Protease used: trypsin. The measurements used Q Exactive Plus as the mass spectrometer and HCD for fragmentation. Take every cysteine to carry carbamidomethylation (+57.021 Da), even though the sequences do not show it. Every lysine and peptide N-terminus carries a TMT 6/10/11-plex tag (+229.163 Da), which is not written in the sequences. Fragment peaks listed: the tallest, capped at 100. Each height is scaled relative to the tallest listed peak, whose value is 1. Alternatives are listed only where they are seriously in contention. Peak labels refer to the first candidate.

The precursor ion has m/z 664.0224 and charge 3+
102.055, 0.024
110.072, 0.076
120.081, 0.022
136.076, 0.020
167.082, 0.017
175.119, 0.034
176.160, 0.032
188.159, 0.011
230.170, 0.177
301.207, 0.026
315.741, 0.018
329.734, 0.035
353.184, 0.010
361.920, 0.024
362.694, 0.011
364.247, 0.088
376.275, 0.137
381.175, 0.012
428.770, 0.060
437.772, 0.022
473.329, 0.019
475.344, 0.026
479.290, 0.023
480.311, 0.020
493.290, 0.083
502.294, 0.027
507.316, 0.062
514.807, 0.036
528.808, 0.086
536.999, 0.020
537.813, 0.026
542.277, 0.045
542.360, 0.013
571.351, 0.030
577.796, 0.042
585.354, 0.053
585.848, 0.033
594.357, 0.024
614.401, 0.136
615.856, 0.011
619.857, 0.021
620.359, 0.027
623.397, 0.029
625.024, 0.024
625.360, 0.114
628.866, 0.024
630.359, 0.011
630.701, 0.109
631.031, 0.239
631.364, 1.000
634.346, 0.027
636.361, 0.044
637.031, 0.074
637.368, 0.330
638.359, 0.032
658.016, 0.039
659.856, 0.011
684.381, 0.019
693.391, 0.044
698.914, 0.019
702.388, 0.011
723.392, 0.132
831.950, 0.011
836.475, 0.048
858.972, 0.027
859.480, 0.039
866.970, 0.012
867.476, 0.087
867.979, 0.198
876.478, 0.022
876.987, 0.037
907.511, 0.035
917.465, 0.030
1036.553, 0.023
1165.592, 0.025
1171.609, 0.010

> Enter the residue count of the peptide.
11 residues in total.

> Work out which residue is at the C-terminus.
Lysine, symbol K.

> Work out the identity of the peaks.
  102.055 Imm-E
  230.170 whole tag
  301.207 b1
  329.734 b2^2+
  364.247 b3-H3PO4^2+
  376.275 y1
  428.770 b4-H3PO4^2+
  493.290 b5-H3PO4^2+
  507.316 y2
  528.808 b6-H3PO4^2+
  542.277 b5^2+
  577.796 b6^2+
  585.354 b7-H3PO4^2+
  628.866 b8-H3PO4^2+
  631.364 p-H3PO4^3+
  636.361 y3
  658.016 p-H2O^3+
  693.391 b9-H3PO4^2+
  723.392 y4
  836.475 y5
  907.511 y6
  1036.553 y7
  1165.592 y8

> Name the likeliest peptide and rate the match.
AKS[+79.9663]EEALSEMK (very strong, 99%)

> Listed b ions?
b1, b2, b5 and b6.